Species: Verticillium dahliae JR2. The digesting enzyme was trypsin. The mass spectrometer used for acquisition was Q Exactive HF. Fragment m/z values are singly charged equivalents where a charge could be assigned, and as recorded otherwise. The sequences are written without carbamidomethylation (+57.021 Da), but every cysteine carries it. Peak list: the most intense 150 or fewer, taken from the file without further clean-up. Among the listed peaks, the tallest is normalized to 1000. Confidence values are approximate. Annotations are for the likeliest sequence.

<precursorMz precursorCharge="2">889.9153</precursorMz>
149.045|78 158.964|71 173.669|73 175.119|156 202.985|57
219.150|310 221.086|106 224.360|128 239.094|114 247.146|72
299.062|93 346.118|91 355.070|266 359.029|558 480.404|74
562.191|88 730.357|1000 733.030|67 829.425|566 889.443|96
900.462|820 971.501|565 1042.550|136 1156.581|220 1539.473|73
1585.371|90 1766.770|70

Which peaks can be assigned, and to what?
y1 +R 175.119
y7 730.357
y8 +V 829.425
y9 +A 900.462
y10 +A 971.501
y11 +A 1042.550
y12 +N 1156.581
b2 +VF 247.146
a2 219.150
int. CNA 346.118

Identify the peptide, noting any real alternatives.
VFSECNAAAVGNANAQR (confidence 99%)

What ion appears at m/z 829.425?
Assignment for m/z 829.425: y8, i.e. the last 8 residues (VGNANAQR), charge 1+.